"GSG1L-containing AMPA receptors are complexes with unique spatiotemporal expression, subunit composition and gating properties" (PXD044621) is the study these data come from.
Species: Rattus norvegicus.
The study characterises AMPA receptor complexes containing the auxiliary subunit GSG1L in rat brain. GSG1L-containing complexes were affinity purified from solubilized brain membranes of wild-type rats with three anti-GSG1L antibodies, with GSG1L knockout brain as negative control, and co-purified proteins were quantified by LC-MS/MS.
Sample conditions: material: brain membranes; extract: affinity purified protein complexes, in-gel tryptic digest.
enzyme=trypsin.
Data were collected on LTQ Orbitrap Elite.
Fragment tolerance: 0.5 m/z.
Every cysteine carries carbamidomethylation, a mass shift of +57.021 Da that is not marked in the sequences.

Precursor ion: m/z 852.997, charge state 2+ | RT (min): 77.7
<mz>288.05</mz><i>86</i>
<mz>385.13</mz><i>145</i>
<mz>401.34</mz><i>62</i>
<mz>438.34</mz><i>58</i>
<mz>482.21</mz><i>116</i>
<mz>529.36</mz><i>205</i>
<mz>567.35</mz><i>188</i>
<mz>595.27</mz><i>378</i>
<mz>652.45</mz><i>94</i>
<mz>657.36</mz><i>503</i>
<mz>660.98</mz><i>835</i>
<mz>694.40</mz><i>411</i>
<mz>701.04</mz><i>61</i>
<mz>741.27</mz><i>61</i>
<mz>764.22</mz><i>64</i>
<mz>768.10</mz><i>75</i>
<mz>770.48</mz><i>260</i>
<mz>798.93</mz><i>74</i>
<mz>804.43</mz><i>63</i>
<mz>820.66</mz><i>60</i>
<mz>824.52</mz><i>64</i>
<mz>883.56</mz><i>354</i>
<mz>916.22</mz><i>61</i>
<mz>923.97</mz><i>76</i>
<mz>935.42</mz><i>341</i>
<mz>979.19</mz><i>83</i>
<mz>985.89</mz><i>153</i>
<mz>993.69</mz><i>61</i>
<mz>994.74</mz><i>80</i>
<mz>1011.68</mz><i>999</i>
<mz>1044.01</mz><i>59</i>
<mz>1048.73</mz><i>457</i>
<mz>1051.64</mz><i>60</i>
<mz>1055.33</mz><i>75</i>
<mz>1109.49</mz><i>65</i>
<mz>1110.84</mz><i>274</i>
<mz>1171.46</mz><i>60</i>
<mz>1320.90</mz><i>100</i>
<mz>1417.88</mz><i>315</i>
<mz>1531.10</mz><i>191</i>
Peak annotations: 288.05 y2, 385.13 b3, 401.34 y3, 482.21 b4, 529.36 y4, 567.35 a5, 595.27 b5, 657.36 y5, 660.98 y11 2+, 694.40 b6, 770.48 y6, 804.43 b7-H2O, 883.56 y7, 935.42 b8, 993.69 y8-H2O, 994.74 y8-NH3, 1011.68 y8, 1048.73 b9, 1110.84 y9, 1320.90 y11, 1417.88 b12
What it could be: {"(-17.03)-QCLPLVQLIQQLLR": 0.99}
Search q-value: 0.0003 | Taxon: Rattus norvegicus | Precursor neutral mass: 1703.979 Da